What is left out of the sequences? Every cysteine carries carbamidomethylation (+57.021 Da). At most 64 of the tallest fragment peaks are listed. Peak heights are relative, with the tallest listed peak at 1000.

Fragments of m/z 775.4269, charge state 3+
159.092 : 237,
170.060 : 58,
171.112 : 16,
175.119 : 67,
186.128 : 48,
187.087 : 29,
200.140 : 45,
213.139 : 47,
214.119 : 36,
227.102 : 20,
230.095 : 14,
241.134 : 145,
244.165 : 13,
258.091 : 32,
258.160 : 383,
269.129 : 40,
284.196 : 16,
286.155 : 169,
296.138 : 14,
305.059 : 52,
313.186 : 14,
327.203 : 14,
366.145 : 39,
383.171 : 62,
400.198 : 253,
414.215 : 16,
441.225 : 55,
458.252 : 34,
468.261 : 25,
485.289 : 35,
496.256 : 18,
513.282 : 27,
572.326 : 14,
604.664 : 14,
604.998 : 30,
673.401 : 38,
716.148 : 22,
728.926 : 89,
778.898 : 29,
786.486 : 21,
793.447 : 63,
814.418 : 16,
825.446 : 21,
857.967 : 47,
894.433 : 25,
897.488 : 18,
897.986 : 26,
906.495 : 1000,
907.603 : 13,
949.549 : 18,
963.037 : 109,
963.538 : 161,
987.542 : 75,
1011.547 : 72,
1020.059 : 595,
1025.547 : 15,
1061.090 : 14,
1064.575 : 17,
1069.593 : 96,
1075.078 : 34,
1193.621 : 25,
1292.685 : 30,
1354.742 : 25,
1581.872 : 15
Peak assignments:
159.092 imm. W
175.119 y1
214.119 int(VN)
227.102 int(PE)
258.160 a2
286.155 b2
327.203 int(VNL)
383.171 b3-NH3
400.198 b3
441.225 y3-NH3
458.252 y3
485.289 a4
496.256 b4-NH3
513.282 b4
572.326 y9(2+)
728.926 y12(2+)
793.447 y13(2+)
857.967 y14(2+)
897.488 y15-H2O(2+)
897.986 y15-NH3(2+)
906.495 y15(2+)
963.037 y16(2+)
963.538 y16(2+)+i
987.542 y8
1011.547 y17-NH3(2+)
1020.059 y17(2+)
1069.593 y18(2+)
Best hit: WVNLPEESLLRPAYVVPWR - almost certain
Molecular formula: C111H166N28O27 | Bond coverage: 11 of 18 | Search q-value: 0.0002 | Organism: Mus musculus

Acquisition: Origin (species): Mus musculus. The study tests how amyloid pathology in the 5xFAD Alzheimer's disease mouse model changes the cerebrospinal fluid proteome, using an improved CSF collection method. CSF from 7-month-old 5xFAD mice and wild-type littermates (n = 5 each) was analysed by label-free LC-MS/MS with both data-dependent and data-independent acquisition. The sample: material: cerebrospinal fluid. The enzyme used for digestion was trypsin. Peptides were fragmented with HCD and the spectra were recorded on Q Exactive HF.